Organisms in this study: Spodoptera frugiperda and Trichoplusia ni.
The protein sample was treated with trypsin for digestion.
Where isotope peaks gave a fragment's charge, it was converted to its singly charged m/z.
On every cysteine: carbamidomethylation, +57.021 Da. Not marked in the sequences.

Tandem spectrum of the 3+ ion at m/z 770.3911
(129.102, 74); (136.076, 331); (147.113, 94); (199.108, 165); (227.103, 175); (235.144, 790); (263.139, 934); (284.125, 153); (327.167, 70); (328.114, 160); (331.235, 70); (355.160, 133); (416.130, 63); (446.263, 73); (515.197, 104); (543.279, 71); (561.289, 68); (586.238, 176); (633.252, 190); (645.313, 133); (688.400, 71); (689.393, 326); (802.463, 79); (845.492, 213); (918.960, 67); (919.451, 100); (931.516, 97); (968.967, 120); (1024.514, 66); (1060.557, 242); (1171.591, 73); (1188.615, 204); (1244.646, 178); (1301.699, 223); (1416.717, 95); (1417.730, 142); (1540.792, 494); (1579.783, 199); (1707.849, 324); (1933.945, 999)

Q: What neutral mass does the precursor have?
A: 2308.151 Da. Working: subtract the proton mass 1.00728 from the m/z, then multiply by 3.

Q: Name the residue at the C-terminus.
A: That is lysine (K).

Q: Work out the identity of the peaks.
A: 147.11 [y1 +K], 331.24 [y3 +AI], 446.26 [y4 +D], 561.29 [y5 +N(+0.98)], 802.46 [y7 +IK], 931.52 [y8 +E], 1060.56 [y9 +E], 1188.62 [y10 +Q], 1301.70 [y11 +L], 1416.72 [y12 +D], 1579.78 [y13 +Y], 1707.85 [y15 +GA], 918.96 [y16(2+) +E], 1933.95 [y17 +P], 263.14 [b2 +VY], 129.10 [y1-H2O], 543.28 [y5-H2O], 1171.59 [y10-NH3], 235.14 [a2], 199.11 [int(PE-CO)], 227.10 [int(PE)], 284.13 [int(PEG)], 355.16 [int(PEGA)], 633.25 [int(PEGAYD)], 136.08 [imm Y], 1417.73 [y12 13C]

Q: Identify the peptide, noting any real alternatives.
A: VYLPEGAYDLQEEIKN(+0.98)DAIK
Confidence: 0.99

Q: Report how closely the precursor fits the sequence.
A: The computed m/z is 770.3898; the error is therefore +1.7 ppm.